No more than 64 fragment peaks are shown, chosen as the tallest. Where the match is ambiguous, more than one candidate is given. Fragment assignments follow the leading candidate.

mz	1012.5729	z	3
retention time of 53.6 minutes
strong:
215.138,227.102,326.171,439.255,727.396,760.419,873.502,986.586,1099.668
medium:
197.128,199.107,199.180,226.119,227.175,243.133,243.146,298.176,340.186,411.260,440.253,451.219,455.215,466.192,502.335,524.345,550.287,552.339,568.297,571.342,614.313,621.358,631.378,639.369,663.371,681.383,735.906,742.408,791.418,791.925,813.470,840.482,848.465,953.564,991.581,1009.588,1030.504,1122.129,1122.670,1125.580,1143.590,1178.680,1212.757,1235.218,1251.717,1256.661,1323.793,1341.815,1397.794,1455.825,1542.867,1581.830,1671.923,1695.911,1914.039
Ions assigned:
  502.34 y4
  631.38 y5 +E
  760.42 y6 +E
  873.50 y7 +I
  986.59 y8 +L
  1099.67 y9 +I
  1212.76 y10 +L
  1455.83 y12 +DQ
  1542.87 y13 +S
  1671.92 y14 +E
  1914.04 y16 +EI
  243.13 b2 +EL
  340.19 b3 +P
  568.30 b5 +EV
  681.38 b6 +L
  1122.67 b10
  1251.72 b11 +E
  1695.91 b15
  848.47 b15 2+
  742.41 y6-H2O
  1323.79 y11-NH3
  451.22 b4-H2O
  550.29 b5-H2O
  663.37 b6-H2O
  215.14 a2
  199.11 int PE-CO
  199.18 int LL-CO
  227.10 int PE
  227.18 int LL
  243.15 int NK
  326.17 int PEV
  439.26 int LPEV
  552.34 int PEVLL
  639.37 int PEVLLS
Top hit: ELPEVLLSLKEIESDQLILIEENKIK (very likely)
Mods: none; Chemical formula: C137H235N31O45; Theoretical neutral mass: 3034.7053 Da; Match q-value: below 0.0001; Neutral mass: 3034.697 Da; Order not shown by the fragments: E1-L2, E4-V5, L7-K10, N23-K26

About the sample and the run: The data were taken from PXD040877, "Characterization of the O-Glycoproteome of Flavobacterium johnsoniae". In terms of species, the sample is from Flavobacterium johnsoniae UW101. The protease here was trypsin. Instrument for these spectra: Orbitrap Fusion Lumos.